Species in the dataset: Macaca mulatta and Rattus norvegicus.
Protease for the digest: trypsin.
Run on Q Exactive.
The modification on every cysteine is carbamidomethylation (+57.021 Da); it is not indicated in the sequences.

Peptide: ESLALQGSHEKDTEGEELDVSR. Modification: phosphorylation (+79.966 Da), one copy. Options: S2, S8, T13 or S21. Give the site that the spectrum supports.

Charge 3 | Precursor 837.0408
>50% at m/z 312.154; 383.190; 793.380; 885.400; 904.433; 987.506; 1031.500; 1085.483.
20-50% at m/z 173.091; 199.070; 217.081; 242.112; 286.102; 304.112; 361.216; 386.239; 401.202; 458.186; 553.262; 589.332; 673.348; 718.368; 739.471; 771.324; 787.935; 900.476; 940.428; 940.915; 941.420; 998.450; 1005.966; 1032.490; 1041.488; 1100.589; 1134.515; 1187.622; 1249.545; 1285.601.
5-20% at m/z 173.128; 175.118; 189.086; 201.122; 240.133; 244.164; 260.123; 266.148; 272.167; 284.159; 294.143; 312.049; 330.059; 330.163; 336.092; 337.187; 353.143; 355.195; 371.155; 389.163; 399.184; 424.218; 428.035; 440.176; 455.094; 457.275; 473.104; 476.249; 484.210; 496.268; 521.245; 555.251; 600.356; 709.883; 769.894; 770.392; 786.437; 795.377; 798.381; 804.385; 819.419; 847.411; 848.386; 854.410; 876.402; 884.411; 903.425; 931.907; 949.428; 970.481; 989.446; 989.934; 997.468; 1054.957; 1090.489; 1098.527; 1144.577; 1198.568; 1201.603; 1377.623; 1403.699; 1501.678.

Localization to S8 is in line with y10 at 1134.515, y11 at 1249.545 and y12 at 1377.623; localization to T13 is not. A fit to b2 at 217.081, b3 at 330.163 and b4 at 401.202 is obtained with S8 and not with S2. Evidence: y3 at 361.216, y8 at 904.433 and y11 at 1249.545. Fits S8. Does not fit S21. The modification sits at S8, so the peptide is ESLALQGS[+79.9663]HEKDTEGEELDVSR.

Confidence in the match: secure, 99%
Assigned peaks: 175.118 (y1); 361.216 (y3); 476.249 (y4); 589.332 (y5); 718.368 (y6); 847.411 (y7); 424.218 (y7++); 904.433 (y8); 1134.515 (y10); 1249.545 (y11); 1377.623 (y12); 1054.957 (y18++); 1090.489 (y19++); 217.081 (b2); 330.163 (b3); 401.202 (b4); 885.400 (y16-H3PO4++); 949.428 (y17-H3PO4++); 1005.966 (y18-H3PO4++); 1041.488 (y19-H3PO4++); 199.070 (b2-H2O); 312.154 (b3-H2O); 383.190 (b4-H2O); 496.268 (b5-H2O); 189.086 (a2); 804.385 (p-H3PO4+++)